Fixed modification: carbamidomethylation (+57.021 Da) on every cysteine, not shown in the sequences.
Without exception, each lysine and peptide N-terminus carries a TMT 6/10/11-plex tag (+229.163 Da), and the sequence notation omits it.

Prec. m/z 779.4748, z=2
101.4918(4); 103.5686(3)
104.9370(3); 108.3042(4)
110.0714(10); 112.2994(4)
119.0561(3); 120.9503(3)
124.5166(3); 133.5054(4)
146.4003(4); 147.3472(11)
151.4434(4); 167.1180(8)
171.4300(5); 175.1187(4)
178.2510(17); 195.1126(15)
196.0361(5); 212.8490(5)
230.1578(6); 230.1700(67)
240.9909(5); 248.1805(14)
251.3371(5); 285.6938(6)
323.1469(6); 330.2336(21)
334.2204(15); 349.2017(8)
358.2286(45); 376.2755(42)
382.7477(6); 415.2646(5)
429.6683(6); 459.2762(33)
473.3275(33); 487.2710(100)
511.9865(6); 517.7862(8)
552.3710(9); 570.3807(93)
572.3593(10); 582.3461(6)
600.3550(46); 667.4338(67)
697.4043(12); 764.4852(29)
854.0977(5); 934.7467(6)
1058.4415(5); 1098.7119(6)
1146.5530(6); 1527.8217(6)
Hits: {"QELPPPPPPK": "99%"}
PTMs: only the fixed ones
Formula: C68[13C]8H122N14[15N]2O18
Theoretical neutral mass: 1556.9332 Da
Precursor mass error: +1.2 ppm
Intensity explained: 74%
Backbone bonds with an ion: 9 of 9
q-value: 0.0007
Taxon: Homo sapiens
Measured neutral mass: 1556.935 Da
Matched peaks: 376.28: y1 | 473.33: y2 | 570.38: y3 | 667.43: y4 | 764.49: y5 | 382.75: y5^2+ | 358.23: b1 | 487.27: b2 | 600.36: b3 | 697.40: b4 | 552.37: y3-H2O | 582.35: b3-H2O | 330.23: a1 | 459.28: a2 | 572.36: a3 | 167.12: internal PP-CO | 195.11: internal PP | 230.17: whole tag

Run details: The sample originates from Homo sapiens. Conditions of this sample: material: secretome (cell culture supernatant). Digestion: trypsin. Source instrument: Q Exactive.